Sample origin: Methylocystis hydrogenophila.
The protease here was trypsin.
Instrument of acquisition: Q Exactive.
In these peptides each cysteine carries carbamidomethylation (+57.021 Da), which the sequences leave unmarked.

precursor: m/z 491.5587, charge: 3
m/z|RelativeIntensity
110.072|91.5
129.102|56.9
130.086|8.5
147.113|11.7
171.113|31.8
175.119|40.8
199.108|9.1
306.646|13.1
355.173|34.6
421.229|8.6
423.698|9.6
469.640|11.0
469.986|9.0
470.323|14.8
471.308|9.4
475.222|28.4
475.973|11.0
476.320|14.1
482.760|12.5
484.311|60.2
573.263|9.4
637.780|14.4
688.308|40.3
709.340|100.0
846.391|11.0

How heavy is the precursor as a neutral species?
In daltons, 1471.654, from (m/z − 1.00728) × 3.

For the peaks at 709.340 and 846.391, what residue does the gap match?
gap=137.051; residue=histidine (H); residue mass=137.059

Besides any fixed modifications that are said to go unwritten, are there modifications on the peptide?
No, nothing to report.

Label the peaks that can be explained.
110.07 (immonium H); 171.11 (a2+); 175.12 (y1+); 199.11 (b2+); 306.65 (y5++); 355.17 (y6++); 423.70 (y7++); 475.22 (y4+); 573.26 (y10++); 637.78 (y11++); 688.31 (y12++); 709.34 (y6+); 846.39 (y7+)

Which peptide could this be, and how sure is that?
PTENNAHPHANDR
How sure: very strong, 99%
Runners-up: none

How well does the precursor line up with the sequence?
The calculated m/z is 491.5590, so the error is -0.7 ppm.

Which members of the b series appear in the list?
b2.